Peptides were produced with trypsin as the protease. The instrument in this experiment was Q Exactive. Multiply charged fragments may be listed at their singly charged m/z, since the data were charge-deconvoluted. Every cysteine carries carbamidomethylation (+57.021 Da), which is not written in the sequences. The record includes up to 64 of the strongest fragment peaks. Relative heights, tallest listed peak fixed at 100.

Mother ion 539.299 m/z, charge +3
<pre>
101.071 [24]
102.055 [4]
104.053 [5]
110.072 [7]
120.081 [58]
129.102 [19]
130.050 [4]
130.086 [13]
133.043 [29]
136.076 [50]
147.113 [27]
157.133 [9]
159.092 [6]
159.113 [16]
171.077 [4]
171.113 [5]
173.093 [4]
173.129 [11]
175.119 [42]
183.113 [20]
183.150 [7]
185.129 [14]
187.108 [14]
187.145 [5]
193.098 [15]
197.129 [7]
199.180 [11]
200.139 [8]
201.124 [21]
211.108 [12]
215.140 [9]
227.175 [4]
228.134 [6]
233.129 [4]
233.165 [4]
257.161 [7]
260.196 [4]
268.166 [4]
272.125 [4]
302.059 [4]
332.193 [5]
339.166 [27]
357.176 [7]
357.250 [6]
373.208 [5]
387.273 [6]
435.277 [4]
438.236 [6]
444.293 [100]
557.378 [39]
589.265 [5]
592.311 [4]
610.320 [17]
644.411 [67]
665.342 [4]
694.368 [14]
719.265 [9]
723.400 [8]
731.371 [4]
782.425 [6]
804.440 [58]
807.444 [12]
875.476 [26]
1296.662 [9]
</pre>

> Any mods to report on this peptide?
No modification to report.

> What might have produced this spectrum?
EVQVATLACSLGLVR (confident, 99%)

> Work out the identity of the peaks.
immonium Q 101.071 | a1 102.055 | immonium C(cam) 133.043 | int(LA-CO) 157.133 | int(VA) 171.113 | int(AT) 173.093 | y1 175.119 | int(LA) 185.129 | int(TL-CO) 187.145 | int(TL-H2O) 197.129 | int(VQ-CO) 200.139 | a2 201.124 | b2-H2O 211.108 | int(TL) 215.140 | int(VQ) 228.134 | y2-NH3 257.161 | b3-H2O 339.166 | b3 357.176 | y3 387.273 | y8^2 438.236 | y4 444.293 | y5 557.378 | b6-H2O 610.320 | y6 644.411 | b7-H2O 723.400 | y7 804.440 | y8 875.476